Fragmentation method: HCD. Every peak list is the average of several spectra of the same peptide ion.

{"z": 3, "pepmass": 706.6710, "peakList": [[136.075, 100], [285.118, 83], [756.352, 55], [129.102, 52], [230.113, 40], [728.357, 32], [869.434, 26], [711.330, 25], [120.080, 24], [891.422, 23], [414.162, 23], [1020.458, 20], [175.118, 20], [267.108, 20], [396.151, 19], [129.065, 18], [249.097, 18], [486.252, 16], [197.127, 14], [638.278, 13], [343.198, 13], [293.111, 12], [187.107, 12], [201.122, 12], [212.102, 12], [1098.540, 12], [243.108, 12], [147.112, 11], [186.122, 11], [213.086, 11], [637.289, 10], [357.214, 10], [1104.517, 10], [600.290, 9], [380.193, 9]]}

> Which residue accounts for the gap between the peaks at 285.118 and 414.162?
The gap comes to 129.044. The residue that fits is glutamate (E), residue mass 129.043.

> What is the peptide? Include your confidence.
KDIENQYETQITQIEHE, secure, 99%

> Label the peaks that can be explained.
y2 285.12
y3 414.16
y6 756.35
y7 869.43
y9 1098.54
b3 357.21
b4 486.25
b5 600.29
b6 728.36
b7 891.42
b8 1020.46
y2-H2O 267.11
y3-H2O 396.15
y5-H2O 637.29
y5-NH3 638.28
b6-NH3 711.33
internal TQ-H2O 212.10
internal TQ 230.11
internal NQ 243.11
internal YE 293.11
internal TQI 343.20
internal IEH 380.19
imm. Y 136.08

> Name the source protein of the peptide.
Keratin, type I cytoskeletal 9 (KRT9, P35527), residues 339 to 355.

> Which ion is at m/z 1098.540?
Ion y9 is the peak at m/z 1098.540: the last 9 residues (TQITQIEHE), charge 1+.

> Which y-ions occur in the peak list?
y2, y3, y6, y7 and y9.